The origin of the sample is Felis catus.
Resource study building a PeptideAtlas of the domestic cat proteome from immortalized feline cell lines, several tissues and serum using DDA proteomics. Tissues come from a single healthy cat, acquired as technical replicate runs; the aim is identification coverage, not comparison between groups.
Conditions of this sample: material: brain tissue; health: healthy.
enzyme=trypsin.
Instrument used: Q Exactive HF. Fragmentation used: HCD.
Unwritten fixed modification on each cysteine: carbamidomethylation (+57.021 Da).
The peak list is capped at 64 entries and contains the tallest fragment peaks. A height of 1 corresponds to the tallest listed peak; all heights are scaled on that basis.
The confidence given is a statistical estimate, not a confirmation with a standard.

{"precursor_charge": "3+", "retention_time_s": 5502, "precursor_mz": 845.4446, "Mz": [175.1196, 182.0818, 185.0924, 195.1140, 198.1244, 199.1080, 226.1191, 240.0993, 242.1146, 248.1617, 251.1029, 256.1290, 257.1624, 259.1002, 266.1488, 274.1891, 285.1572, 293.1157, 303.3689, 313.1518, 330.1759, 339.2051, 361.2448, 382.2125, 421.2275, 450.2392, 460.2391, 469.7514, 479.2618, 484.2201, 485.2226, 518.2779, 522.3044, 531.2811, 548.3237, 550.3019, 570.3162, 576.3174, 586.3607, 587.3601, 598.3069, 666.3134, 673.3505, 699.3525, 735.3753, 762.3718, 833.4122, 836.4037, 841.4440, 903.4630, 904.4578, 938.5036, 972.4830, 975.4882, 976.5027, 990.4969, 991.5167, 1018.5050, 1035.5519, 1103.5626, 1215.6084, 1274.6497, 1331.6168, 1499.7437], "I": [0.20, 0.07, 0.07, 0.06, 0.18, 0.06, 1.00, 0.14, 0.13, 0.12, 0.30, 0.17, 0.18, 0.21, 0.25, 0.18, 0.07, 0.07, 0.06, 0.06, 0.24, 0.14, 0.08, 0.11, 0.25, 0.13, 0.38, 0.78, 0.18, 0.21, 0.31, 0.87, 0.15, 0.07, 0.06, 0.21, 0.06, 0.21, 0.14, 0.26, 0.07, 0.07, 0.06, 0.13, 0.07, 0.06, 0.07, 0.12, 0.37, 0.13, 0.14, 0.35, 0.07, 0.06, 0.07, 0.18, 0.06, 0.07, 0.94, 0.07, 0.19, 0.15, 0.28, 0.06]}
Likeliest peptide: GGGLPPAPSPTSPASPQPPPAAAAPSEK
Assignment confidence: 90%
Alternative assignments: none
Modifications: none
Elemental formula: C112H176N30O37
Mass error: +12.1 ppm
Intensity explained: 59%
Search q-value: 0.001
Precursor neutral mass: 2533.312 Da
Fragment ions: 185.0924 = PS internal; 195.1140 = PP internal; 198.1244 = PQ-CO internal; 199.1080 = PT internal; 226.1191 = PQ internal; 256.1290 = APS internal; 257.1624 = a_4; 266.1488 = PPA internal; 285.1572 = b_4; 313.1518 = SPQ internal; 382.2125 = b_5; 421.2275 = y_9++; 450.2392 = PPAPS internal; 460.2391 = y_4; 469.7514 = y_10++; 479.2618 = b_6; 518.2779 = y_11++; 522.3044 = a_7; 531.2811 = y_5; 550.3019 = b_7; 673.3505 = y_7; 841.4440 = y_9; 938.5036 = y_10; 1018.5050 = y_11-NH3; 1035.5519 = y_11; 1274.6497 = b_15; 1499.7437 = b_17